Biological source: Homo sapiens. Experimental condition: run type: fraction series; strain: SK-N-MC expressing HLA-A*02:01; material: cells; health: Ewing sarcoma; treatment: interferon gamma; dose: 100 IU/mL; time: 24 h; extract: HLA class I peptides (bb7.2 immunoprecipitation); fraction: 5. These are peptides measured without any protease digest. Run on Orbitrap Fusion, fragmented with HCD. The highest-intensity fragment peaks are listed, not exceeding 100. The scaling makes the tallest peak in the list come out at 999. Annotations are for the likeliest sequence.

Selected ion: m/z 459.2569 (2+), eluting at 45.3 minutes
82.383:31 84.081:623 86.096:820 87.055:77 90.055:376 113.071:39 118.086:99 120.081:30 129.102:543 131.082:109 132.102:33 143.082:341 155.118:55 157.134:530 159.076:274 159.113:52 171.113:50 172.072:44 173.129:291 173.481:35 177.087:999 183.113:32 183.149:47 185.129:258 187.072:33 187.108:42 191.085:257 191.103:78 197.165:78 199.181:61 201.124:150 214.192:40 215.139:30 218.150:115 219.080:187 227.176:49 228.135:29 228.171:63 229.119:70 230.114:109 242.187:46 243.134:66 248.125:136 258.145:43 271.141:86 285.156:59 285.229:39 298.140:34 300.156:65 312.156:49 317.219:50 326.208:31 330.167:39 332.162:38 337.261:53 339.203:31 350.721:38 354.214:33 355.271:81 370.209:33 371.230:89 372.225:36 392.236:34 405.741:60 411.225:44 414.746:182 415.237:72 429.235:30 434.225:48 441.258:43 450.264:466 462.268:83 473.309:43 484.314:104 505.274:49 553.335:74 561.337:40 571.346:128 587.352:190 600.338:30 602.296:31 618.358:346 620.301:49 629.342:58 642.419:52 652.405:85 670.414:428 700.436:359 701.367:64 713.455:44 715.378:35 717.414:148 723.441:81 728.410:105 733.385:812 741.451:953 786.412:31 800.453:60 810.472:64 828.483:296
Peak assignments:
132.102 → y1
462.268 → y4
561.337 → y5
618.358 → y6
733.385 → y7
185.129 → b2
300.156 → b3
786.412 → b8
201.124 → y2-H2O
715.378 → y7-H2O
157.134 → a2
86.096 → immonium L/I
Peptide matches:
#1 ALDGVRSSL | fairly confident
Mods: none | Molecular formula: C38H68N12O14 | Precursor error: +1.6 ppm | Matched intensity: 23% | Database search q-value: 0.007 | Source protein: Leucine-rich repeat-containing protein 42 (LRRC42, Q9Y546) | Residues: 30-38 | Organism: Homo sapiens
Further peaks fit a co-eluting peptide: KLLESVASA (2+, m/z 459.27): y1 90.055, y2 177.087, b2 242.187, y3 248.125, b3 355.271, y5 434.225, b4 484.314, b5 571.346, b6 670.414, b7 741.451, b8 828.483